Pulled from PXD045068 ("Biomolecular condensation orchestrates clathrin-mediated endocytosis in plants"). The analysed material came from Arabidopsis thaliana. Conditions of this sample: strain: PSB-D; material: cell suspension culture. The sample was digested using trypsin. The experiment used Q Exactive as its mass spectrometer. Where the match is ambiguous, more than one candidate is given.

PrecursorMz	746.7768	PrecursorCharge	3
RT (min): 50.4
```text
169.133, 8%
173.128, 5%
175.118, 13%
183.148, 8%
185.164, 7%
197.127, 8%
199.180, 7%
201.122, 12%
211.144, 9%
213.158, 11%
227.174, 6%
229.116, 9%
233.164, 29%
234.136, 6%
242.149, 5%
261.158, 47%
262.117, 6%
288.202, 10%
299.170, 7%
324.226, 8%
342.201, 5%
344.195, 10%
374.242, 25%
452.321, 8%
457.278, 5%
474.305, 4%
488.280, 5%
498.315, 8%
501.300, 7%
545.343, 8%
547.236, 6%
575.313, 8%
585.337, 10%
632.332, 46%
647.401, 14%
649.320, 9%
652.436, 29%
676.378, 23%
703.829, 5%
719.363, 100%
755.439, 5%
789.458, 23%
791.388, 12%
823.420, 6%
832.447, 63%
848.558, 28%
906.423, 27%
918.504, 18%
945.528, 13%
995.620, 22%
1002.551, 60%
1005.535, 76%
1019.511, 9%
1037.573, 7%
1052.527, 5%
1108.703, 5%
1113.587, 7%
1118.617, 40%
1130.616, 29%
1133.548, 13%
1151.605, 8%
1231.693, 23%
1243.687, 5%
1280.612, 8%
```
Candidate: SLKPLLPVFLQGLISGSAELR [99%]
Share of listed intensity explained: 62% | Backbone bonds with an ion: 14 of 20
Peak assignments: 169.133 is int. PV-CO, 173.128 is a2, 175.118 is y1, 183.148 is int. PL-CO, 197.127 is int. PV, 199.180 is int. LL-CO, 201.122 is b2, 211.144 is int. PL, 227.174 is int. LL, 233.164 is int. FL-CO, 242.149 is int. LQ, 261.158 is int. FL, 288.202 is y2, 299.170 is int. LQG, 324.226 is int. PLL, 344.195 is int. PVF, 452.321 is int. LKPL, 457.278 is int. LPVF, 488.280 is y4, 498.315 is b9++, 575.313 is y5, 585.337 is int. PVFLQ, 632.332 is y6, 647.401 is b12++, 652.436 is b6, 719.363 is y7, 832.447 is y8, 848.558 is b8, 945.528 is y9, 995.620 is b9, 1002.551 is y10, 1108.703 is b10, 1113.587 is y11-NH3, 1130.616 is y11, 1243.687 is y12